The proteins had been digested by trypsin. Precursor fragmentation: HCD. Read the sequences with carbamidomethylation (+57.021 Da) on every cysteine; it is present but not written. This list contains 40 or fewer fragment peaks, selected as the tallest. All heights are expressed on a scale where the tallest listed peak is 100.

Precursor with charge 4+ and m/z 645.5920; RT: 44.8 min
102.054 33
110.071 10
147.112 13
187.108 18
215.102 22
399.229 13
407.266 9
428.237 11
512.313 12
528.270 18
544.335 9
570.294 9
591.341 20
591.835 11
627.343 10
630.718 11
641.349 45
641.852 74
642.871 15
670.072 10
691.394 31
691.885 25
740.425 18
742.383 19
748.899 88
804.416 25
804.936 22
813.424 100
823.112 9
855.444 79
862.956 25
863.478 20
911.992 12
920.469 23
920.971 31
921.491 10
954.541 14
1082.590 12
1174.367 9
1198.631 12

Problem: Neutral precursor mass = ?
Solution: (m/z − 1.00728) × 4 = 2578.339 Da.

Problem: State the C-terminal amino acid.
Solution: K, that is, lysine.

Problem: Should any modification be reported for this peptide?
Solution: No, none to report.

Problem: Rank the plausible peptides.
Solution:
* IPSTLEVDVEDVTASSRHVHFIK [95%]

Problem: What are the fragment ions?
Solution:
102.05 → Imm-E
110.07 → Imm-H
147.11 → y1
187.11 → int VD-CO
215.10 → int VD
399.23 → b4
407.27 → y3
428.24 → y11+++
512.31 → b5
591.34 → y10++
641.35 → b6
641.85 → y11++
691.39 → y12++
740.43 → b7
748.90 → y13++
804.42 → y14-H2O++
813.42 → y14++
855.44 → b8
862.96 → y15++
920.47 → y16++
920.97 → y16++ iso1

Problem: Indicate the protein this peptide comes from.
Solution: Protein THEMIS2 (THEMIS2, Q5TEJ8), residues 223 to 245.

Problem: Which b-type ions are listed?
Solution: b4, b5, b6, b7 and b8.

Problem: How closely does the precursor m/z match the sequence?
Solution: The mass error is -0.1 ppm, as the calculated m/z is 645.5921.